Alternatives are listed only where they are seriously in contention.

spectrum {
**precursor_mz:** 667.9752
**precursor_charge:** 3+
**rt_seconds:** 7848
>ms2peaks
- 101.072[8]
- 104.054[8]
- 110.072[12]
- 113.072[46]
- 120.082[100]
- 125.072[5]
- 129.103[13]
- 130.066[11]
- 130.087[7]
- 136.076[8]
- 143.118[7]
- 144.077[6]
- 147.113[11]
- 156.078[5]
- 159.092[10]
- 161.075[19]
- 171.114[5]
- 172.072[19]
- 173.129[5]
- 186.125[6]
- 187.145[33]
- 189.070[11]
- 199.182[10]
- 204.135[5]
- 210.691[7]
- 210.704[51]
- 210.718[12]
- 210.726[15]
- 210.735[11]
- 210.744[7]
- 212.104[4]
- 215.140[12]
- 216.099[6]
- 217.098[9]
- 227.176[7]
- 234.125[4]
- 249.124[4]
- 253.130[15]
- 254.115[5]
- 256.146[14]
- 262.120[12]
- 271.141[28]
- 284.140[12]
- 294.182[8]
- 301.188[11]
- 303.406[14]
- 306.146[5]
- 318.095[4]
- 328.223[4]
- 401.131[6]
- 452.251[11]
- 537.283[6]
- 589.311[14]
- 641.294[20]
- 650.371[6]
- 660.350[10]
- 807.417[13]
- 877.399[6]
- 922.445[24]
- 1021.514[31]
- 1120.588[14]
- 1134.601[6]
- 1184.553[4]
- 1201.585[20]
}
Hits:
  GMFNTDDSIVDFAHASFK	0.99
PTMs: none | Calculated mass: 2000.8938 Da | Mass error: +5.0 ppm | Backbone bonds with an ion: 10 of 17 | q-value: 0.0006 | Neutral mass: 2000.904 Da | Specificity: one end was not made by the enzyme
Fragment annotation: F immonium (120.082), y(9) (1021.514), y(8) (922.445), a(2) (161.075), y(5) (589.311), y(7) (807.417), y(1)-H2O (129.103), H immonium (110.072), y(1) (147.113), y(4) (452.251), b(2) (189.070), y(6) (660.350), M immonium (104.054), y(2) (294.182), y(1)-NH3 (130.087), y(10) (1134.601), int. ASF (306.146), int. DDS (318.095)

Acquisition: The analysed material came from Drosophila melanogaster. Peptides were produced with trypsin as the protease. The spectra were recorded with HCD fragmentation.